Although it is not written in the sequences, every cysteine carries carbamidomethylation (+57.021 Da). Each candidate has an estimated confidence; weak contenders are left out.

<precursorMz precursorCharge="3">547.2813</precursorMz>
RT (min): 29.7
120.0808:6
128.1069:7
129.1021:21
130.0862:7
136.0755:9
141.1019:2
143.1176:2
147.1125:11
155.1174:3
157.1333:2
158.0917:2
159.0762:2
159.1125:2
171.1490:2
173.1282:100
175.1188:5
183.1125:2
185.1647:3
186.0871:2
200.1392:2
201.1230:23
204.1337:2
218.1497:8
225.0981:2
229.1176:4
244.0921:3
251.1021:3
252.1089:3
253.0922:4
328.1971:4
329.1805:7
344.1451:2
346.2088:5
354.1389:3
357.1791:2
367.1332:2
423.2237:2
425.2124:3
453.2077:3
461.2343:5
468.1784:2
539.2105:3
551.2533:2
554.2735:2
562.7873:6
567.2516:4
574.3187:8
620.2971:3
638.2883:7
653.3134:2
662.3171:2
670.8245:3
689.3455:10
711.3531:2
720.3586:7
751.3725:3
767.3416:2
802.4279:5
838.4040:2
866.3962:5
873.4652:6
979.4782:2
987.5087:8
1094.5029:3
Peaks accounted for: a2 at 173.1282, b2 at 201.1230, y1-H2O at 129.1021, y1 at 147.1125, y6 at 689.3455, y5 at 574.3187, y9 at 987.5087, y2 at 218.1497, y1-NH3 at 130.0862, y3-NH3 at 329.1805, y13++ at 720.3586, y8 at 873.4652, y10++ at 562.7873, y3 at 346.2088, y4 at 461.2343, y7 at 802.4279, DH internal at 253.0922, y3-H2O at 328.1971, ID internal at 229.1176, DQ internal at 244.0921, HN internal at 252.1089, VTDH internal at 453.2077, y12++ at 670.8245, TDH internal at 354.1389, y11++ at 620.2971, y13-H2O++ at 711.3531, b2-H2O at 183.1125, DH-CO internal at 225.0981, y12-NH3++ at 662.3171, DHN internal at 367.1332, DLD internal at 344.1451, NA internal at 186.0871, y2-H2O at 200.1392, NA-CO internal at 158.0917, b8 at 838.4040, y10-NH3++ at 554.2735, LDQ internal at 357.1791
Suggested sequence: TVVTDHNAIDLDQAK
Reliability: high
Mods: none | Theoretical neutral mass: 1638.8213 Da | Precursor mass error: +0.5 ppm | Cleavages seen: 13 of 14 | Protein: Iron starvation induced protein (ISIP2A, B7FYL2) | Taxon: Phaeodactylum tricornutum | Observed mass: 1638.822 Da

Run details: Sample: Phaeodactylum tricornutum. Conditions of this sample: material: cells. Digestion of the proteins employed trypsin. MS/MS acquired on Q Exactive Plus.